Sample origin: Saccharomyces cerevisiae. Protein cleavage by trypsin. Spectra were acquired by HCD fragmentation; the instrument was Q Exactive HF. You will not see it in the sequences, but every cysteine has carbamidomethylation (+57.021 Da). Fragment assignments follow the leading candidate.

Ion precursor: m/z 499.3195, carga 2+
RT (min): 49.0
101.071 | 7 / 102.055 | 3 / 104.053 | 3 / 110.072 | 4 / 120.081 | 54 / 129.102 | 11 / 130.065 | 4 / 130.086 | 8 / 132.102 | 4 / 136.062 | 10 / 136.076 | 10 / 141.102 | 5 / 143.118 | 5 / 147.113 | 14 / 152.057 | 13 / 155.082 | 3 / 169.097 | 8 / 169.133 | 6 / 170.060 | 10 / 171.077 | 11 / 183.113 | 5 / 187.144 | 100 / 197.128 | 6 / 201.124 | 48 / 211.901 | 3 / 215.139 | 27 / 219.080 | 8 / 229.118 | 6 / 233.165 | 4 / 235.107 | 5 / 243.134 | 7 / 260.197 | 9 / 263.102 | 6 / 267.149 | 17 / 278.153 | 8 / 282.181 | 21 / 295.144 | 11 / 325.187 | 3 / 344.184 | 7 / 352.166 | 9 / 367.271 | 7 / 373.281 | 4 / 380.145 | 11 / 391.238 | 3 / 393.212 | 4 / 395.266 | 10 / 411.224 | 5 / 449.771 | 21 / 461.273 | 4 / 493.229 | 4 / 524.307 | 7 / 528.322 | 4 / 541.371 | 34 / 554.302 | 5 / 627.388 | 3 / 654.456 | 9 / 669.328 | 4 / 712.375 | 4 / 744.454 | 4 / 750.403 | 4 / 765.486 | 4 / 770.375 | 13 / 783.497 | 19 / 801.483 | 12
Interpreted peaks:
m/z 147.113: y1 +K
m/z 260.197: y2 +I
m/z 373.281: y3 +L
m/z 541.371: y5 +PA
m/z 654.456: y6 +I
m/z 783.497: y7 +E
m/z 215.139: b2 +TL
m/z 344.184: b3 +E
m/z 129.102: y1-H2O
m/z 130.086: y1-NH3
m/z 765.486: y7-H2O
m/z 197.128: b2-H2O
m/z 187.144: a2
m/z 282.181: internal IPA
m/z 395.266: internal IPAL
m/z 411.224: internal EIPA
m/z 102.055: E immonium
Peptide: TLEIPALIK
Confidence: secure, 99%
Molecular formula: C47H84N10O13
Theoretical neutral mass: 996.6219 Da
Precursor error: +2.5 ppm
Matched intensity: 41%
Bond coverage: 6 of 8
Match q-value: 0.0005
From protein: Homoaconitase, mitochondrial (LYS4, P49367)
Position in protein: 614-622
Neutral mass: 996.624 Da
Specificity: one end was not made by the enzyme
Order not shown by the fragments: T1-L2, P5-A6